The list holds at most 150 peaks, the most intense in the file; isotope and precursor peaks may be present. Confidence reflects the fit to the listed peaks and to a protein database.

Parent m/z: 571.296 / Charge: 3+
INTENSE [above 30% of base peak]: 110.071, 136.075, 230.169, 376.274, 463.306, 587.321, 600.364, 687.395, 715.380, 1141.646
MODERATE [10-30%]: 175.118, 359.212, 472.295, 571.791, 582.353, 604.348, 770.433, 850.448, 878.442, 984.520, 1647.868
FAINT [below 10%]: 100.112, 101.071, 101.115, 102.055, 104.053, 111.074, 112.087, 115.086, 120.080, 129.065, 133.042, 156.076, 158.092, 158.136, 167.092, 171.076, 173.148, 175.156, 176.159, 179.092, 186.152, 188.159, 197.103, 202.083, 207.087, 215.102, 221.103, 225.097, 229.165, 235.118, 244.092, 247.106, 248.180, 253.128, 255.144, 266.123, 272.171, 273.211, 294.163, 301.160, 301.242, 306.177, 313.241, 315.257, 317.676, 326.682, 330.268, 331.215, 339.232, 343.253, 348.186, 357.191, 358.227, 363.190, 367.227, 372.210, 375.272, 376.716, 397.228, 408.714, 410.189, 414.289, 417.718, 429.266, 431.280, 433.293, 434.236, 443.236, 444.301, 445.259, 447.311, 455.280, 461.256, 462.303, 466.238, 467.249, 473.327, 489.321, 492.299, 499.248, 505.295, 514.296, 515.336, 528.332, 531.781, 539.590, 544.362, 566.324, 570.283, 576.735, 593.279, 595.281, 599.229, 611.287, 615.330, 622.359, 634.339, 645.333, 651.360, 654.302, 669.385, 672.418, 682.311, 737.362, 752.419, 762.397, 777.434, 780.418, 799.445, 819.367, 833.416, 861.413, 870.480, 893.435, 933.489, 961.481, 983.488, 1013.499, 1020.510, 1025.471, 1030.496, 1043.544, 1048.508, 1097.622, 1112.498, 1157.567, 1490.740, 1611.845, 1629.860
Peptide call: [+229.1629]-ELDQYM[+15.9949]SHSK[+229.1629], confident
Mods: a TMT 6/10/11-plex tag on the N-terminus, oxidation on M6 and a TMT 6/10/11-plex tag on K10 | Chemical formula: C68[13C]8H120N16[15N]2O24S | Share of listed intensity explained: 64% | Protein match: Chromatin target of PRMT1 protein C-terminal domain-containing protein (NEMVEDRAFT_v1g129706, A7SS97) | Organism: Nematostella vectensis | Order taken from the database: none
Ions assigned:
* 101.07 = imm Q
* 102.06 = imm E
* 104.05 = imm M
* 110.07 = imm H
* 111.07 = imm H iso1
* 136.08 = imm Y
* 197.10 = SH-CO internal
* 207.09 = SH-H2O internal
* 225.10 = SH internal
* 230.17 = intact tag
* 244.09 = DQ internal
* 331.22 = a1+
* 359.21 = b1+
* 376.27 = y1+
* 408.71 = y5-H2O++
* 417.72 = y5++
* 444.30 = a2+
* 463.31 = y2+
* 467.25 = y6-CH4SO++
* 472.30 = b2+
* 499.25 = y6++
* 582.35 = y3-H2O+
* 587.32 = b3+
* 600.36 = y3+
* 669.39 = y4-H2O+
* 687.40 = y4+
* 715.38 = b4+
* 770.43 = y5-CH4SO+
* 850.45 = a5+
* 861.41 = b5-NH3+
* 878.44 = b5+
* 933.49 = y6-CH4SO+
* 961.48 = b6-CH4SO+
* 1025.47 = b6+
* 1048.51 = b7-CH4SO+
* 1112.50 = b7+

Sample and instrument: Species sampled: Nematostella vectensis. The sample: material: decellularized mesoglea (extracellular matrix). Cleavage enzyme: trypsin. Measurements were performed with Q Exactive as the instrument.